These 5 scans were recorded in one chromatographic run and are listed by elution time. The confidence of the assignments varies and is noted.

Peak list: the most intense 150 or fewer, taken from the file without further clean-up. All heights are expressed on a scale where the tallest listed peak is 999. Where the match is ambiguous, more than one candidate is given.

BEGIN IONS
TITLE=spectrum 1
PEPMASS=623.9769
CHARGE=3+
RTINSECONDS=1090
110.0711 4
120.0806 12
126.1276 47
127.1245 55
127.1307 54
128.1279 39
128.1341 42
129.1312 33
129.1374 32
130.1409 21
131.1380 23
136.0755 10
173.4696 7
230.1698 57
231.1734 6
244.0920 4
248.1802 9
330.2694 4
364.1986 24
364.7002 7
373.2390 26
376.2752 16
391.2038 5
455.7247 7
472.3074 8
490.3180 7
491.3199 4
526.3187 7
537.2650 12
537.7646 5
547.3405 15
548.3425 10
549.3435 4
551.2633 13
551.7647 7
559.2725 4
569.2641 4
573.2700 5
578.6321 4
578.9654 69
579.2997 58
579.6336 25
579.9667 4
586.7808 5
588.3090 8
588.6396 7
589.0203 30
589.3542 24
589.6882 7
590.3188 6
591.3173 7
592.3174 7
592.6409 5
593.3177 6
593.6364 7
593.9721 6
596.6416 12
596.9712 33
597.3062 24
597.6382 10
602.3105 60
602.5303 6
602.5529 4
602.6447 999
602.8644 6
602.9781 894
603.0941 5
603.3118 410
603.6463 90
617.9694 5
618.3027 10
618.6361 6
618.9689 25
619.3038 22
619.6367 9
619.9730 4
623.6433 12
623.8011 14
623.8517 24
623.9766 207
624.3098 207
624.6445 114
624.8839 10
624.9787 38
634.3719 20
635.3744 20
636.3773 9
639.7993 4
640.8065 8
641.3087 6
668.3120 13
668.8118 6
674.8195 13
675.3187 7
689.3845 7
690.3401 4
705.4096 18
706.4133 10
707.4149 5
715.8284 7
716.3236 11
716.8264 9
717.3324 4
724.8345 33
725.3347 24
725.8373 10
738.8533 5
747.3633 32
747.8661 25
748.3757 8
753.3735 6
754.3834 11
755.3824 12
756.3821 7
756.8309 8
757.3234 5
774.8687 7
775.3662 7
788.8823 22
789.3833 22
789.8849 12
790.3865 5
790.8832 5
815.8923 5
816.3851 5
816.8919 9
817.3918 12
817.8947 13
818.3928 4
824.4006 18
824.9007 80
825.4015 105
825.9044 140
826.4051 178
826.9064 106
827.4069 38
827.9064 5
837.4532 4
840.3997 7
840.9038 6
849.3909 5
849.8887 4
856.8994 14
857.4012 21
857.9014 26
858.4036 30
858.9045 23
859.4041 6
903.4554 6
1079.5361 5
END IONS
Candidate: (tmt)-M(ox)NVYFNEASGNK(tmt) and a sodium ion in place of a proton (+21.982 Da), position not fixed by the fragments, about even, 40%
Measured neutral mass: 1868.909 Da
Marked peaks: 120.08 = imm(F) | 126.13 = tag reporter | 127.12 = tag reporter | 127.13 = tag reporter | 128.13 = tag reporter | 128.13 = tag reporter | 129.13 = tag reporter | 129.14 = tag reporter | 130.14 = tag reporter | 131.14 = tag reporter | 136.08 = imm(Y) | 230.17 = whole tag | 231.17 = whole tag iso1 | 376.28 = y1 | 472.31 = y2-H2O | 490.32 = y2 | 491.32 = y2 iso1 | 526.32 = b3-CH4SO | 547.34 = y3 | 548.34 = y3 iso1 | 549.34 = y3 iso2 | 559.27 = y8^2+ | 590.32 = b3 | 602.64 = p-CH4SO^3+ | 602.98 = p-CH4SO^3+ iso1 | 603.31 = p-CH4SO^3+ iso2 | 603.65 = p-CH4SO^3+ iso3 | 617.97 = p-H2O^3+ | 618.30 = p-NH3^3+ | 618.64 = p-NH3^3+ iso1 | 623.98 = p^3+ | 624.31 = p^3+ iso1 | 624.64 = p^3+ iso2 | 624.98 = p^3+ iso3 | 634.37 = y4 | 640.81 = y9^2+ | 641.31 = y9^2+ iso1 | 689.38 = b4-CH4SO | 690.34 = y10^2+ | 705.41 = y5 | 706.41 = y5 iso1 | 707.41 = y5 iso2 | 738.85 = y11-NH3^2+ | 747.36 = y11^2+ | 747.87 = y11^2+ iso1 | 753.37 = b4

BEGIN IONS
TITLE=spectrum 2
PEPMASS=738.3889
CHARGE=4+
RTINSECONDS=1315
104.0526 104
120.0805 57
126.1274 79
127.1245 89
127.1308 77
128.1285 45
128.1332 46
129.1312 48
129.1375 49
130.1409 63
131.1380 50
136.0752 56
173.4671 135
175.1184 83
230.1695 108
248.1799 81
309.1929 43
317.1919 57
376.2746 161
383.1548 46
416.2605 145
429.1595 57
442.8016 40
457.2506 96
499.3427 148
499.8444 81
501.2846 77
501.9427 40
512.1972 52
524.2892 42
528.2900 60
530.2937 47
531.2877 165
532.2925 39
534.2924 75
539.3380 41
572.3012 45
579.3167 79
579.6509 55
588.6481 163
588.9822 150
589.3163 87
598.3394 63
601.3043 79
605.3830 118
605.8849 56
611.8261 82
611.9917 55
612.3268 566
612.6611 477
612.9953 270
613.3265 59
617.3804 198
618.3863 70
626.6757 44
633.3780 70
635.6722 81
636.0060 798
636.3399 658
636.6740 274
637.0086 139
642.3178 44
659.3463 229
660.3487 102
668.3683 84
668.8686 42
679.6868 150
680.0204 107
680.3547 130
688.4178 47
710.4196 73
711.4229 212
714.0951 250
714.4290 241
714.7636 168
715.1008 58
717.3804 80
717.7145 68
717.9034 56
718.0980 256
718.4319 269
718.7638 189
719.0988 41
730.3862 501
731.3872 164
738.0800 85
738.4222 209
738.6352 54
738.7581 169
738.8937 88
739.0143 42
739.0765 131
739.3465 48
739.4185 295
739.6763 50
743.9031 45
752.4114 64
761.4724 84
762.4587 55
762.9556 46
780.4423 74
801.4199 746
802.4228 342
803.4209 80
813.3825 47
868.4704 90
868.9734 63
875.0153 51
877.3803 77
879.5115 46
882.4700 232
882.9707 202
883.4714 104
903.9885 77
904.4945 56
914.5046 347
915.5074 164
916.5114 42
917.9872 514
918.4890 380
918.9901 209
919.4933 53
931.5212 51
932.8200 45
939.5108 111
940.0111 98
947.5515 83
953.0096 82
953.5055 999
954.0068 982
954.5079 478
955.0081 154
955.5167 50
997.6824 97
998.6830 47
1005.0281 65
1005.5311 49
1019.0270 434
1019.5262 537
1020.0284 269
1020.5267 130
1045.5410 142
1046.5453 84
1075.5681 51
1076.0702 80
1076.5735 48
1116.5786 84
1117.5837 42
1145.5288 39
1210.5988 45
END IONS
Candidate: (tmt)-VK(tmt)AD(cam)RDESSPYAAMLAAQDVAAR, less likely, 35%; (tmt)-VK(tmt)ADRD(cam)ESSPYAAMLAAQDVAAR, less likely, 30%
Same sequence; the site is what is uncertain.
Measured neutral mass: 2949.526 Da
Marked peaks for the first candidate: 104.05 = imm(M) | 126.13 = tag reporter | 127.12 = tag reporter | 127.13 = tag reporter | 128.13 = tag reporter | 128.13 = tag reporter | 129.13 = tag reporter | 129.14 = tag reporter | 130.14 = tag reporter | 131.14 = tag reporter | 136.08 = imm(Y) | 175.12 = y1 | 230.17 = whole tag | 317.19 = y3 | 416.26 = y4 | 501.94 = b9^3+ | 531.29 = y5 | 532.29 = y5 iso1 | 534.29 = b10^3+ | 588.65 = b11^3+ | 588.98 = b11^3+ iso1 | 589.32 = b11^3+ iso2 | 612.33 = b12^3+ | 612.66 = b12^3+ iso1 | 613.00 = b12^3+ iso2 | 613.33 = b12^3+ iso3 | 636.01 = b13^3+ | 636.34 = b13^3+ iso1 | 636.67 = b13^3+ iso2 | 637.01 = b13^3+ iso3 | 642.32 = y6-NH3 | 659.35 = y6 | 660.35 = y6 iso1 | 679.69 = b14^3+ | 680.02 = b14^3+ iso1 | 680.35 = b14^3+ iso2 | 717.38 = b15^3+ | 717.71 = b15^3+ iso1 | 730.39 = y7 | 731.39 = y7 iso1 | 743.90 = b9-NH3^2+ | 752.41 = b9^2+ | 801.42 = y8 | 802.42 = y8 iso1 | 803.42 = y8 iso2 | 882.47 = b11^2+ | 882.97 = b11^2+ iso1 | 883.47 = b11^2+ iso2 | 914.50 = y9 | 915.51 = y9 iso1 | 916.51 = y9 iso2 | 917.99 = b12^2+ | 918.49 = b12^2+ iso1 | 918.99 = b12^2+ iso2 | 919.49 = b12^2+ iso3 | 953.51 = b13^2+ | 954.01 = b13^2+ iso1 | 954.51 = b13^2+ iso2 | 955.01 = b13^2+ iso3 | 1019.03 = b14^2+ | 1019.53 = b14^2+ iso1 | 1020.03 = b14^2+ iso2 | 1020.53 = b14^2+ iso3 | 1045.54 = y10 | 1046.55 = y10 iso1 | 1075.57 = b15^2+ | 1076.07 = b15^2+ iso1 | 1076.57 = b15^2+ iso2 | 1116.58 = y11 | 1117.58 = y11 iso1

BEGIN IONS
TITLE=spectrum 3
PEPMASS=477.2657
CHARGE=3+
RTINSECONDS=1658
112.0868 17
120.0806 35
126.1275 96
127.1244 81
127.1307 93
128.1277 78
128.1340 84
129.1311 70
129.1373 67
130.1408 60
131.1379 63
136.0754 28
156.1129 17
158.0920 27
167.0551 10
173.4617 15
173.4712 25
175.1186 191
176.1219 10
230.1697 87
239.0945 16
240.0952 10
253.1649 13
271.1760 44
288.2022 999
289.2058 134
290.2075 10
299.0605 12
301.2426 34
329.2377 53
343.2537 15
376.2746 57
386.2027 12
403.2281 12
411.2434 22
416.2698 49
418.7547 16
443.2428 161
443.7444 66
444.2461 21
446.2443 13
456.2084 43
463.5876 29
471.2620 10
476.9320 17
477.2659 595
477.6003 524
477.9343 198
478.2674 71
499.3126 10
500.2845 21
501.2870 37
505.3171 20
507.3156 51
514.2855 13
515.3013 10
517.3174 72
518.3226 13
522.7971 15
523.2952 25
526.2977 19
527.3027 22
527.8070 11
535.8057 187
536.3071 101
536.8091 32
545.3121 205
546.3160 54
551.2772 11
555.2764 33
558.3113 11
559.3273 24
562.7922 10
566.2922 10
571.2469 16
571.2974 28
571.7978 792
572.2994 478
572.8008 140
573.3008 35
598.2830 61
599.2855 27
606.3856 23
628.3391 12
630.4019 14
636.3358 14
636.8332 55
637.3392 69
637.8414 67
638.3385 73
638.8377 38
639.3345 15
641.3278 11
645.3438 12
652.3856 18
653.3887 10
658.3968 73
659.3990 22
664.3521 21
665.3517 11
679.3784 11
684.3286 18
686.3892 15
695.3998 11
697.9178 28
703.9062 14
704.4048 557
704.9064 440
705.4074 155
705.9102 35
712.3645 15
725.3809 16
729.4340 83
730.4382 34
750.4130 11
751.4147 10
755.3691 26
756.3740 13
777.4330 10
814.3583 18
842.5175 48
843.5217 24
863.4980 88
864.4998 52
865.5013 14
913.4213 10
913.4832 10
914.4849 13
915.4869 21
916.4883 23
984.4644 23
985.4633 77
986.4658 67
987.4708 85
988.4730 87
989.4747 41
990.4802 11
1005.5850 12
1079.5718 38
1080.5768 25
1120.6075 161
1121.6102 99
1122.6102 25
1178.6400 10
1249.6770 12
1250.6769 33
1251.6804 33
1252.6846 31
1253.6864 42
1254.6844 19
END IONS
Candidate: (tmt)-VSELALYDIR plus a sodium ion in place of a proton (+21.982 Da), site not determined, highly likely, 90%
Measured neutral mass: 1428.775 Da
Marked peaks: 112.09 = imm(R-NH3) | 126.13 = tag reporter | 127.12 = tag reporter | 127.13 = tag reporter | 128.13 = tag reporter | 128.13 = tag reporter | 129.13 = tag reporter | 129.14 = tag reporter | 130.14 = tag reporter | 131.14 = tag reporter | 136.08 = imm(Y) | 158.09 = y1-NH3 | 175.12 = y1 | 176.12 = y1 iso1 | 230.17 = whole tag | 271.18 = y2-NH3 | 288.20 = y2 | 289.21 = y2 iso1 | 290.21 = y2 iso2 | 301.24 = a1 | 329.24 = b1 | 416.27 = b2 | 443.24 = y7^2+ | 443.74 = y7^2+ iso1 | 444.25 = y7^2+ iso2 | 471.26 = p-H2O^3+ | 477.27 = p^3+ | 477.60 = p^3+ iso1 | 477.93 = p^3+ iso2 | 478.27 = p^3+ iso3 | 517.32 = a3 | 518.32 = a3 iso1 | 527.30 = b3-H2O | 545.31 = b3 | 546.32 = b3 iso1 | 551.28 = y9^2+ | 571.25 = y4-NH3 | 630.40 = a4 | 658.40 = b4 | 659.40 = b4 iso1 | 684.33 = y5-NH3 | 729.43 = b5 | 730.44 = b5 iso1 | 755.37 = y6-NH3 | 756.37 = y6-NH3 iso1 | 842.52 = b6 | 843.52 = b6 iso1 | 1005.59 = b7

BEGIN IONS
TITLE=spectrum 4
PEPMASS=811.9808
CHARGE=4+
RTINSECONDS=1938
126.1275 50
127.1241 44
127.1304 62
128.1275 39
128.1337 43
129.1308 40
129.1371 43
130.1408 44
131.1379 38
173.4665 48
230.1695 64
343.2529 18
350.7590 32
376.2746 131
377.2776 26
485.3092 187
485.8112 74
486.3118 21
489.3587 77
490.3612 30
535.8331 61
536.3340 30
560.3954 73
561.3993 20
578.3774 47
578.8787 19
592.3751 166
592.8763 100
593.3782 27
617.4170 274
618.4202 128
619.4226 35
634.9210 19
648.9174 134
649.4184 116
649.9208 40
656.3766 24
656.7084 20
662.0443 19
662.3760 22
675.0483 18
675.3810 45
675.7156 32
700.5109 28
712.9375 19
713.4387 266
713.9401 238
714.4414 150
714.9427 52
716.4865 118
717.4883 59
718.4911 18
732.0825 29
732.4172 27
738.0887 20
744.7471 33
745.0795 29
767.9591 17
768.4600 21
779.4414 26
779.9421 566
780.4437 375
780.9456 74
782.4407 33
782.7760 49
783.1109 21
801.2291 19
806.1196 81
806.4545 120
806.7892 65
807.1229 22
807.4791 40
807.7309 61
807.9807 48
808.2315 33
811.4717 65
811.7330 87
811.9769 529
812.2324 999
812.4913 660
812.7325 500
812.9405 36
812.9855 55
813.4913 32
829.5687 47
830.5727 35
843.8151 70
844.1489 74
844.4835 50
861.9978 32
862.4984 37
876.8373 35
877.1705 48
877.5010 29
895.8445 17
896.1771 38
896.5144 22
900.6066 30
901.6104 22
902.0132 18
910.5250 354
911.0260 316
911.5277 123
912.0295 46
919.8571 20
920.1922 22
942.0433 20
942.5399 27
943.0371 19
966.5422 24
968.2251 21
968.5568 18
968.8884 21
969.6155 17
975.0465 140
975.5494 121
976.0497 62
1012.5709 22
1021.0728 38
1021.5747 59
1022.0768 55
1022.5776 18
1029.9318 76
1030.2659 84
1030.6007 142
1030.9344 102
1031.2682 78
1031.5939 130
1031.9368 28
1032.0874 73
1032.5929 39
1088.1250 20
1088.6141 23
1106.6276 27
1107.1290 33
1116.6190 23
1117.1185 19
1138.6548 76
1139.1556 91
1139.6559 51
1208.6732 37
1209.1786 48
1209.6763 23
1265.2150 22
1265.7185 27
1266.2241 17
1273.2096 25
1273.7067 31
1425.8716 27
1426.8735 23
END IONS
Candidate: no reliable match
Measured neutral mass: 3243.894 Da

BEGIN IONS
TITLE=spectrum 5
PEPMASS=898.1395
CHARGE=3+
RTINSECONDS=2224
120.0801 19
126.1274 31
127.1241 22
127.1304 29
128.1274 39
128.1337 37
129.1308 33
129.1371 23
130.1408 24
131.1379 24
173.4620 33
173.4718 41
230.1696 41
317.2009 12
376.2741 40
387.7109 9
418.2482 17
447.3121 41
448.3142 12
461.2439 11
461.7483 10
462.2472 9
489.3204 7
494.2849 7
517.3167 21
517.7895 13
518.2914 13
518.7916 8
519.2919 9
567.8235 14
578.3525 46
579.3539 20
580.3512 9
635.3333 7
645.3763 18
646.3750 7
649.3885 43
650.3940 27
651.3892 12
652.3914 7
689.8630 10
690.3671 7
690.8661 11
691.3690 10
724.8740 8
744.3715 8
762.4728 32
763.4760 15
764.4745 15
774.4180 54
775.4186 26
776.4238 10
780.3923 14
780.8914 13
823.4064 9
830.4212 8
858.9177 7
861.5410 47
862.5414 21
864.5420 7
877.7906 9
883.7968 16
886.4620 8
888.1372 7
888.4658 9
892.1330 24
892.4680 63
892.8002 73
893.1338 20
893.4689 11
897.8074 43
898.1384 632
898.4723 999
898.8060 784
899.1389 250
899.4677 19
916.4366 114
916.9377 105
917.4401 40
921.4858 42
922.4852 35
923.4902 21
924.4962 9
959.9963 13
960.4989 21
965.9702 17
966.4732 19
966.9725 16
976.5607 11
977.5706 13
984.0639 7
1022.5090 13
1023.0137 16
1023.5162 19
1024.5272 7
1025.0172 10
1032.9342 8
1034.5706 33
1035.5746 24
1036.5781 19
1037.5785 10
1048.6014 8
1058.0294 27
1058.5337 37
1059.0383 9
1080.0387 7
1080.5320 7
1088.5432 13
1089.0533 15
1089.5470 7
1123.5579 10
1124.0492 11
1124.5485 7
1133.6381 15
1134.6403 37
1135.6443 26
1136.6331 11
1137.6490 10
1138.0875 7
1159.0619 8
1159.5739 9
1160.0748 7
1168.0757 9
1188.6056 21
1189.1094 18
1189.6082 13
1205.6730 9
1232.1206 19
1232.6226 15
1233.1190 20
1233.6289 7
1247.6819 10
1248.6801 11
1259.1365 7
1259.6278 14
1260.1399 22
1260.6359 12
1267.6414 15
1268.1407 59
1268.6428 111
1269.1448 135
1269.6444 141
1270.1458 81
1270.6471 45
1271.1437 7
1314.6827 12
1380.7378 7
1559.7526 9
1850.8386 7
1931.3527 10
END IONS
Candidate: unassigned
Measured neutral mass: 2691.397 Da

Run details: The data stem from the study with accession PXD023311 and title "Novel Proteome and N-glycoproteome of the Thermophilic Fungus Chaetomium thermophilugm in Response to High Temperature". The sample was taken from Thermochaetoides thermophila. The protein sample was treated with trypsin for digestion. Fragmentation was carried out by HCD, with Q Exactive Plus as the instrument.